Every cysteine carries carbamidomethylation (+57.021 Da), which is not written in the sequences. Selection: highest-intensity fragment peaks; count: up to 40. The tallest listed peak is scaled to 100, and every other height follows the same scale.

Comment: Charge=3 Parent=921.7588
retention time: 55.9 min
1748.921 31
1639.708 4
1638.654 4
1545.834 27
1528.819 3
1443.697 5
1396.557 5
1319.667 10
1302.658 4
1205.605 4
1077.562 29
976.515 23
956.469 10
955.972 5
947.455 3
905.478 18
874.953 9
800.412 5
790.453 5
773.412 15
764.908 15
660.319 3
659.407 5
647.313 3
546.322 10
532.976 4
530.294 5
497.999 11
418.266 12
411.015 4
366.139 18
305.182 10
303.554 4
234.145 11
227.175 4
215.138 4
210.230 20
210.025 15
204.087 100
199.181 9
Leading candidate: ILN[+1216.4229]QTADMLQLASK selected as M+1 [0.90]
Molecular formula: C112H192N20O57S | Monoisotopic mass: 2761.2461 Da | Backbone bonds with an ion: 10 of 13 | Protein: Angiopoietin-related protein 2 (ANGPTL2, Q9UKU9) | Precursor neutral mass: 2762.255 Da (M+1 peak) | Order taken from the database: N3-Q4, S13-K14
Assigned peaks:
| m/z | ion |
|---|---|
| 199.181 | a(2) |
| 204.087 | HexNAc |
| 227.175 | b(2) |
| 234.145 | y(2) |
| 305.182 | y(3) |
| 366.139 | HexHexNAc |
| 418.266 | y(4) |
| 546.322 | y(5) |
| 659.407 | y(6) |
| 790.453 | y(7) |
| 874.953 | Y1^2 |
| 905.478 | y(8) |
| 976.515 | y(9) |
| 1077.562 | y(10) |
| 1319.667 | y(12) |
| 1545.834 | Y0 |
| 1748.921 | Y1 |

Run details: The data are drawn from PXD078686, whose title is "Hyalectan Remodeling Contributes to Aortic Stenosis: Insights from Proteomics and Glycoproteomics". Sample origin: Homo sapiens. Proteins were subjected to digestion with trypsin. Acquisition details: instrument Q Exactive HF, fragmentation HCD.